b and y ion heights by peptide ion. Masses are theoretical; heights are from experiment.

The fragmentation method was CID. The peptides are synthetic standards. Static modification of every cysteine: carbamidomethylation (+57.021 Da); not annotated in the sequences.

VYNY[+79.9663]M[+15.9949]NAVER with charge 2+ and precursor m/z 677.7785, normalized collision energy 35
263.1390/900 <b2>; 304.1616/2500 <y2>; 377.1819/500 <b3>; 403.2299/2600 <y3>; 474.2671/1100 <y4>; 489.6912/200 <y7^2>; 546.7126/10000 <y8^2>; 588.3100/1801 <y5>; 620.2116/2000 <b4>; 628.2443/6099 <y9^2>;
735.3454/2000 <y6>; 767.2470/600 <b5>; 881.2899/400 <b6>; 952.3270/1000 <b7>; 978.3751/2500 <y7>; 1051.3955/1000 <b8>; 1092.4180/4299 <y8>; 1180.4381/600 <b9>

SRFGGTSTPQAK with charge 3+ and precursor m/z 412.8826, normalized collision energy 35
222.1343/435 <y4^2>; 244.1404/217 <b2>; 316.1741/217 <y6^2>; 347.1694/435 <b7^2>; 395.2087/10000 <y8^2>; 397.6932/1305 <b8^2>; 443.2613/2391 <y4>; 446.2196/652 <b9^2>; 544.3090/435 <y5>; 545.7675/435 <b11^2>

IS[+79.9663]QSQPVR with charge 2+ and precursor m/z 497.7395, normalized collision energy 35
175.1190/2000 <y1>; 274.1874/200 <y2>; 281.0897/600 <b2>; 357.6983/900 <y6^2>; 371.2401/10000 <y3>; 409.1483/400 <b3>; 441.1975/1300 <y7^2>; 586.3307/1700 <y5>; 624.2389/2900 <b5>; 714.3893/900 <y6>;
721.2916/100 <b6>; 820.3600/800 <b7>; 881.3877/500 <y7>

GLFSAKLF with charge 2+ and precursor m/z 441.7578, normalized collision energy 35
166.0863/1801 <y1>; 171.1128/2400 <b2>; 279.1703/800 <y2>; 318.1812/2900 <b3>; 356.7050/9600 <y6^2>; 359.2183/100 <b7^2>; 405.2133/1600 <b4>; 407.2653/900 <y3>; 413.2471/200 <y7^2>; 476.2504/600 <b5>;
478.3024/2400 <y4>; 565.3344/6201 <y5>; 604.3453/700 <b6>; 712.4028/10000 <y6>; 717.4294/4099 <b7>

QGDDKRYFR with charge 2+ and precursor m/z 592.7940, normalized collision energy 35
385.2270/10000 <y5^2>; 416.1412/952 <b4>; 442.7405/4285 <y6^2>; 485.2507/952 <y3>; 500.2540/476 <y7^2>; 528.7647/476 <y8^2>; 769.4468/1904 <y5>; 1010.4690/476 <b8>

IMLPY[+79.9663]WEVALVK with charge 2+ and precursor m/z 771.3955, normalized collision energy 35
245.1318/400 <b2>; 358.2159/500 <b3>; 430.3024/100 <y4>; 592.7912/10000 <y9^2>; 649.3333/5801 <y10^2>; 714.8535/200 <y11^2>; 844.4927/100 <y7>; 1087.5223/100 <y8>; 1183.5258/100 <b9>; 1184.5752/3799 <y9>;
1296.6099/100 <b10>; 1297.6592/500 <y10>; 1395.6782/100 <b11>

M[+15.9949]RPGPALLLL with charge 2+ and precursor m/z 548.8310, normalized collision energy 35
245.1860/700 <y2>; 304.1438/200 <b2>; 358.2700/200 <y3>; 370.1996/200 <b7^2>; 426.7416/3101 <b8^2>; 471.3541/200 <y4>; 483.2837/10000 <b9^2>; 626.3079/100 <b6>; 739.3920/600 <b7>; 793.5182/400 <y8>;
852.4760/1899 <b8>; 965.5601/100 <b9>

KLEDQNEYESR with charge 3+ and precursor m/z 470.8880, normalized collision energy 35
175.1190/500 <y1>; 196.1004/100 <y3^2>; 242.1863/300 <b2>; 262.1510/1500 <y2>; 277.6321/1200 <y4^2>; 307.6609/300 <b5^2>; 342.1534/800 <y5^2>; 364.6823/1200 <b6^2>; 371.2289/1100 <b3>; 391.1936/5200 <y3>;
399.1748/800 <y6^2>; 429.2036/10000 <b7^2>; 463.2041/100 <y7^2>; 486.2558/500 <b4>; 510.7353/2100 <b8^2>; 520.7176/700 <y8^2>; 554.2569/7700 <y4>; 575.2566/800 <b9^2>; 585.2389/600 <y9^2>; 614.3144/1100 <b5>;
618.7726/200 <b10^2>; 641.7809/300 <y10^2>; 683.2995/800 <y5>; 728.3574/700 <b6>; 797.3424/200 <y6>; 857.4000/1100 <b7>

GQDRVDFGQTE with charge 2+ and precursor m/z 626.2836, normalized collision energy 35
249.1081/3401 <y2>; 377.1667/300 <y3>; 434.1881/1100 <y4>; 438.2039/100 <b8^2>; 457.2154/600 <b4>; 502.2332/1400 <b9^2>; 552.7571/10000 <b10^2>; 556.2838/1600 <b5>; 581.2566/2300 <y5>; 597.7729/400 <y10^2>;
671.3107/3799 <b6>; 696.2835/1000 <y6>; 795.3519/400 <y7>; 818.3792/5098 <b7>; 875.4006/1400 <b8>; 951.4531/200 <y8>; 1003.4592/8701 <b9>; 1066.4800/500 <y9>; 1104.5068/600 <b10>

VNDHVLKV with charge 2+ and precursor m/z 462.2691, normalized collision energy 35
214.1186/400 <b2>; 229.6705/200 <y4^2>; 246.1812/1300 <y2>; 298.2000/200 <y5^2>; 329.1456/400 <b3>; 355.7134/300 <y6^2>; 359.2653/900 <y3>; 403.7296/2900 <b7^2>; 412.7349/10000 <y7^2>; 466.2045/100 <b4>;
565.2729/1300 <b5>; 595.3926/900 <y5>; 678.3569/4800 <b6>; 710.4196/1500 <y6>; 806.4519/500 <b7>; 824.4625/800 <y7>

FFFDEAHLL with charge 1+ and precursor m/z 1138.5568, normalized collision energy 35
382.2449/300 <y3>; 453.2820/200 <y4>; 582.3246/200 <y5>; 697.3515/200 <y6>; 757.3192/200 <b6>; 844.4199/200 <y7>; 894.3781/3701 <b7>; 1007.4622/10000 <b8>

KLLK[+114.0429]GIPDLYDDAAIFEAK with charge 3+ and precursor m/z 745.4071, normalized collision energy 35
218.1499/300 <y2>; 242.1863/100 <b2>; 327.7185/200 <b5^2>; 347.1925/600 <y3>; 355.2704/500 <b3>; 384.2605/400 <b6^2>; 432.7267/300 <y8^2>; 490.2402/600 <y9^2>; 494.2609/3301 <y4>; 546.8424/5298 <b9^2>;
571.7719/1200 <y10^2>; 597.4083/1600 <b4>; 607.3450/2900 <y5>; 628.3139/7700 <y11^2>; 654.4297/600 <b5>; 678.3821/3701 <y6>; 685.8876/2500 <b11^2>; 734.3538/10000 <y13^2>; 749.4192/700 <y7>; 767.5138/9399 <b6>;
778.9196/2300 <b13^2>; 790.8958/300 <y14^2>; 814.4381/4199 <b14^2>; 819.4065/800 <y15^2>; 864.4462/3401 <y8>; 870.9802/2100 <b15^2>; 940.4755/400 <y16^2>; 944.5144/2400 <b16^2>; 979.4731/7402 <y9>; 997.0175/400 <y17^2>;
1009.0356/1200 <b17^2>; 1044.5542/700 <b18^2>; 1053.5596/500 <y18^2>; 1092.6776/1100 <b9>; 1142.5364/3301 <y10>; 1255.6205/500 <y11>; 1370.6475/200 <y12>; 1467.7002/700 <y13>

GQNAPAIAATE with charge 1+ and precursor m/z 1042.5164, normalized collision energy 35
371.1674/200 <b4>; 468.2201/300 <b5>; 504.2664/500 <y5>; 539.2573/1000 <b6>; 652.3413/7300 <b7>; 672.3563/10000 <y7>; 723.3784/5801 <b8>; 743.3934/2000 <y8>; 794.4155/7598 <b9>; 857.4363/2200 <y9>;
895.4632/10000 <b10>